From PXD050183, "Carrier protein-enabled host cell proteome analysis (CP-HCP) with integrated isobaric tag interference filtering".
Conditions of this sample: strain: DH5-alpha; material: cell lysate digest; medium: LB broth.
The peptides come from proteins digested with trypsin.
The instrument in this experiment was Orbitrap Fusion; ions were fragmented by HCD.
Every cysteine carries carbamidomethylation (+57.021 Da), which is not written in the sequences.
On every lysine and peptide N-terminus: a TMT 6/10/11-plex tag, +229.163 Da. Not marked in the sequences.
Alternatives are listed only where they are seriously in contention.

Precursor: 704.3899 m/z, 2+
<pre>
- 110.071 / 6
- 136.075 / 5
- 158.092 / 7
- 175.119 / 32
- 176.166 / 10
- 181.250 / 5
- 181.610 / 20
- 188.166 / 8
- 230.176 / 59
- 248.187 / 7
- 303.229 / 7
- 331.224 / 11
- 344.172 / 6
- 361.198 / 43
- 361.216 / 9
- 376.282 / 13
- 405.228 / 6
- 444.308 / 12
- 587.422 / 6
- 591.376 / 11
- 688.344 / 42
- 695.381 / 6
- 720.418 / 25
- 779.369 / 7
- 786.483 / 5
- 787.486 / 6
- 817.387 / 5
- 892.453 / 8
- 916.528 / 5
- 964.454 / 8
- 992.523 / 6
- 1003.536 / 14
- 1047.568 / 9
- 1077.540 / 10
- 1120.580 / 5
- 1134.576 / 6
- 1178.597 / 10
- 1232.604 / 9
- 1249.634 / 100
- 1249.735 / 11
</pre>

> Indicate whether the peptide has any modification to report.
Negative.

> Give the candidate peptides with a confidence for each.
TLFEPGEMVR 90%

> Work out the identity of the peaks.
y1-NH3+ = 158.09, y1+ = 175.12, a1+ = 303.23, b1+ = 331.22, y3+ = 405.23, b2+ = 444.31, b3+ = 591.38, y6+ = 688.34, precursor-H2O++ = 695.38, b4+ = 720.42, y7+ = 817.39, y8+ = 964.45, b7+ = 1003.54, y9+ = 1077.54, b8+ = 1134.58

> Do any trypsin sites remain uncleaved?
Zero missed sites.

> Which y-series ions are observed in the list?
y1, y3, y6, y7, y8 and y9.